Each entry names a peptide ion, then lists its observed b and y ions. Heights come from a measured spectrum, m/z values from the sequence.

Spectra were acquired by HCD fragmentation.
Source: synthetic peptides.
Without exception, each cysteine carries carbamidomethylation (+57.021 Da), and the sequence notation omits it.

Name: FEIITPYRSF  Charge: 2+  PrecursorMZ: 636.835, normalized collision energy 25
m/z 166.086 (I 5) "y1"
m/z 253.118 (I 2) "y2"
m/z 277.118 (I 92) "b2"
m/z 335.171 (I 2) "y5++"
m/z 385.695 (I 4) "y6++"
m/z 390.202 (I 53) "b3"
m/z 409.219 (I 1) "y3"
m/z 498.779 (I 4) "y8++"
m/z 503.286 (I 10) "b4"
m/z 554.295 (I 1) "b9++"
m/z 572.283 (I 2) "y4"
m/z 604.334 (I 10) "b5"
m/z 669.336 (I 86) "y5"
m/z 770.383 (I 100) "y6"
m/z 883.467 (I 69) "y7"
m/z 996.551 (I 45) "y8"
m/z 1020.551 (I 2) "b8"
m/z 1107.583 (I 2) "b9"
m/z 1125.594 (I 3) "y9"

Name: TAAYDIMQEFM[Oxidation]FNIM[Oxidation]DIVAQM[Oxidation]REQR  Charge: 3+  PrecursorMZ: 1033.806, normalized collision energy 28
m/z 173.092 (I 70) "b2"
m/z 175.119 (I 26) "y1"
m/z 244.129 (I 100) "b3"
m/z 303.178 (I 25) "y2"
m/z 407.193 (I 12) "b4"
m/z 467.730 (I 15) "y7++"
m/z 522.219 (I 59) "b5"
m/z 635.304 (I 31) "b6"
m/z 818.401 (I 16) "y13++"
m/z 891.935 (I 12) "y14++"
m/z 934.452 (I 16) "y7"
m/z 965.453 (I 21) "y15++"
m/z 1038.987 (I 20) "y16++"
m/z 1103.508 (I 33) "y17++"
m/z 1167.537 (I 42) "y18++"
m/z 1233.058 (I 28) "y19++"
m/z 1334.599 (I 30) "b22++"
m/z 1347.113 (I 19) "y21++"

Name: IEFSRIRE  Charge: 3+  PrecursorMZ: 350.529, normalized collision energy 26
m/z 243.134 (I 2) "b2"
m/z 330.693 (I 2) "y5++"
m/z 404.227 (I 57) "y6++"
m/z 417.246 (I 2) "y3"
m/z 468.749 (I 100) "y7++"

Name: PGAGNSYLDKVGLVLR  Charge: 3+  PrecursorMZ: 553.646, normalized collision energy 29
m/z 155.081 (I 18) "b2"
m/z 175.119 (I 10) "y1"
m/z 226.119 (I 18) "b3"
m/z 283.140 (I 3) "b4"
m/z 288.203 (I 5) "y2"
m/z 328.726 (I 2) "y6++"
m/z 387.271 (I 9) "y3"
m/z 392.774 (I 15) "y7++"
m/z 397.183 (I 5) "b5"
m/z 450.287 (I 7) "y8++"
m/z 484.215 (I 7) "b6"
m/z 500.355 (I 9) "y4"
m/z 506.829 (I 3) "y9++"
m/z 551.780 (I 21) "b11++"
m/z 557.377 (I 91) "y5"
m/z 580.291 (I 3) "b12++"
m/z 588.361 (I 6) "y10++"
m/z 631.877 (I 8) "y11++"
m/z 647.278 (I 11) "b7"
m/z 656.445 (I 48) "y6"
m/z 686.367 (I 2) "b14++"
m/z 688.898 (I 5) "y12++"
m/z 717.409 (I 34) "y13++"
m/z 742.909 (I 1) "b15++"
m/z 752.928 (I 34) "y14++"
m/z 760.362 (I 10) "b8"
m/z 781.438 (I 100) "y15++"
m/z 784.540 (I 9) "y7"
m/z 875.389 (I 26) "b9"
m/z 899.567 (I 16) "y8"
m/z 1003.484 (I 9) "b10"
m/z 1012.651 (I 7) "y9"
m/z 1175.715 (I 2) "y10"

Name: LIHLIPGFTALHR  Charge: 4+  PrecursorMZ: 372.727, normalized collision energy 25
m/z 156.593 (I 3) "y2++"
m/z 175.119 (I 13) "y1"
m/z 213.135 (I 4) "y3++"
m/z 227.175 (I 2) "b2"
m/z 239.163 (I 2) "b4++"
m/z 248.653 (I 3) "y4++"
m/z 295.705 (I 2) "b5++"
m/z 299.177 (I 11) "y5++"
m/z 300.168 (I 79) "y8+++"
m/z 312.178 (I 23) "y2"
m/z 364.234 (I 80) "b3"
m/z 372.711 (I 10) "y6++"
m/z 401.222 (I 24) "y7++"
m/z 421.244 (I 3) "y11+++"
m/z 425.262 (I 23) "y3"
m/z 449.748 (I 100) "y8++"
m/z 458.938 (I 2) "y12+++"
m/z 477.318 (I 60) "b4"
m/z 496.299 (I 29) "y4"
m/z 590.402 (I 14) "b5"
m/z 597.347 (I 37) "y5"
m/z 744.415 (I 14) "y6"
m/z 801.437 (I 33) "y7"

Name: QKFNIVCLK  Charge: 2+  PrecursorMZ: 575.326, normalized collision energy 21
m/z 147.113 (I 14) "y1"
m/z 257.161 (I 9) "b2"
m/z 260.197 (I 7) "y2"
m/z 404.229 (I 11) "b3"
m/z 420.228 (I 27) "y3"
m/z 447.249 (I 3) "y7++"
m/z 511.297 (I 16) "y8++"
m/z 519.296 (I 45) "y4"
m/z 632.380 (I 13) "y5"
m/z 730.425 (I 2) "b6"
m/z 746.423 (I 28) "y6"
m/z 890.455 (I 2) "b7"
m/z 893.491 (I 100) "y7"
m/z 1003.539 (I 8) "b8"